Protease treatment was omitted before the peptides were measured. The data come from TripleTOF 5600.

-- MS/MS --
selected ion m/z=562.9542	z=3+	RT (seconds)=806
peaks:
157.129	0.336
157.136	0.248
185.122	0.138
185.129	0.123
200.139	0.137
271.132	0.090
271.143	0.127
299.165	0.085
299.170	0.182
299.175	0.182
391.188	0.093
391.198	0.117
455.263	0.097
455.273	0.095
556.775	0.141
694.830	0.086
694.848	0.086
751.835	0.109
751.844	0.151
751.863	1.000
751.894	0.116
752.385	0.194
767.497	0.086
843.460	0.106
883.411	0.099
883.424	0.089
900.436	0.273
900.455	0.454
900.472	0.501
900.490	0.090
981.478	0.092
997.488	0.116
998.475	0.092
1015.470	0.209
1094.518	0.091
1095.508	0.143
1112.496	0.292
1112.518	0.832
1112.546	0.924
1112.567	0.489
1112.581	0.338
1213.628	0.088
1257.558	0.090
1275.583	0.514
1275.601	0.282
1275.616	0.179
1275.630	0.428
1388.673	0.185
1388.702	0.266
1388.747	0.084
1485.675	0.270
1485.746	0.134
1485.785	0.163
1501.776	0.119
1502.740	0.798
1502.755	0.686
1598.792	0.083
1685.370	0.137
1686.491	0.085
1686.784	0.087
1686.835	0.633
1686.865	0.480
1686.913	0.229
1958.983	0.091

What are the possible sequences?
AINLYPDGPEKRAEN - firm, 99%

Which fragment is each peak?
751.863: y(13)^2, 1112.546: y(10), 1502.740: y(13), 1686.865: precursor, 900.455: y(8), 1275.601: y(11), 1485.675: y(13)-NH3, 157.136: a(2), 1015.470: y(9), 1388.673: y(12), 299.170: b(3), 1095.508: y(10)-NH3, 556.775: y(10)^2, 185.129: b(2), 391.198: internal-NLY, 997.488: y(9)-H2O, 843.460: y(7), 998.475: y(9)-NH3, 1094.518: y(10)-H2O, 1257.558: y(11)-H2O, 883.424: y(8)-NH3, 694.848: y(12)^2, 1598.792: y(14)-NH3

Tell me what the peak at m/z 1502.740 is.
The annotation at m/z 1502.740 is y(13), which stands for the last 13 residues (NLYPDGPEKRAEN), charge 1+.

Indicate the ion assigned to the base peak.
m/z: 751.863 | Ion: y(13)^2 | Description: the last 13 residues (NLYPDGPEKRAEN), charge 2+